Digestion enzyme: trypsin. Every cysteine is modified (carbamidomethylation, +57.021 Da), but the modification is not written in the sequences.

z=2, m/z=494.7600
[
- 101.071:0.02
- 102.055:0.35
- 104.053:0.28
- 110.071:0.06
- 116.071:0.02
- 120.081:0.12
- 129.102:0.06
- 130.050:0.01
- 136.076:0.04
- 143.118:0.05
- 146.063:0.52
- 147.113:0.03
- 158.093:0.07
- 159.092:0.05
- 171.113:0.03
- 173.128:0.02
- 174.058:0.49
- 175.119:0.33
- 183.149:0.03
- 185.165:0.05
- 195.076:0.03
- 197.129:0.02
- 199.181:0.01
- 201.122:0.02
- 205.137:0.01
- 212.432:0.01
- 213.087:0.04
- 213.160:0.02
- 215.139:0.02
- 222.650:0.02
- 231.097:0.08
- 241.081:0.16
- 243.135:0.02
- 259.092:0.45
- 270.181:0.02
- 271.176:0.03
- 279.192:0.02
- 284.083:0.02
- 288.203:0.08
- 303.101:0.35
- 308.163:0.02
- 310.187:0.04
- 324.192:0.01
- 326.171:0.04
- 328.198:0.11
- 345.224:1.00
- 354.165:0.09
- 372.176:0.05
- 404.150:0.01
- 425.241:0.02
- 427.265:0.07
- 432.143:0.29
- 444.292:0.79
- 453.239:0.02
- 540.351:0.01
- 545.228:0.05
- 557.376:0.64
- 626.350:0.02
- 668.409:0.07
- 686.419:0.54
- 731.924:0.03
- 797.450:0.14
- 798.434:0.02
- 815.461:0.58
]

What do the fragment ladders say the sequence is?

Precursor: m/z 494.7600; charge: 2+; neutral mass: 987.505 Da.

The y-ion series, read from the C-terminus, with a start of 19.018 (water plus a proton):
y1 175.119: +156.101 = R
y2 288.203: +113.084 = L/I
y3 345.224: +57.021 = G
y4 444.292: +99.068 = V
y5 557.376: +113.084 = L/I
y6 686.419: +129.043 = E
y7 815.461: +129.042 = E
Subtract the last y ion from the whole peptide (MH+): 173.05 = M with the terminal +42.01

The b ions, taken from the N-terminus, build up from a proton (1.007):
b1 174.058: +173.051 = M with the terminal +42.01
b2 303.101: +129.043 = E
b3 432.143: +129.042 = E
b4 545.228: +113.085 = L/I

The matching sequence is [Acetyl]-MEELVGLR, which has a calculated mass of 987.506 Da. These steps cannot tell L from I.

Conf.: 99%
Identified fragments: 102.055: immonium E, 104.053: immonium M, 143.118: int GL-CO, 146.063: a1, 158.093: y1-NH3, 171.113: int GL, 174.058: b1, 175.119: y1, 185.165: int LV-CO, 213.160: int LV, 215.139: int EL-CO, 222.650: y4^2+, 231.097: int EE-CO, 241.081: int EE-H2O, 243.135: int EL, 259.092: int EE, 270.181: int LVG, 271.176: y2-NH3, 279.192: y5^2+, 288.203: y2, 303.101: b2, 328.198: y3-NH3, 345.224: y3, 354.165: int EEL-H2O, 372.176: int EEL, 404.150: a3, 427.265: y4-NH3, 432.143: b3, 444.292: y4, 540.351: y5-NH3, 545.228: b4, 557.376: y5, 668.409: y6-H2O, 686.419: y6, 797.450: y7-H2O, 798.434: y7-NH3, 815.461: y7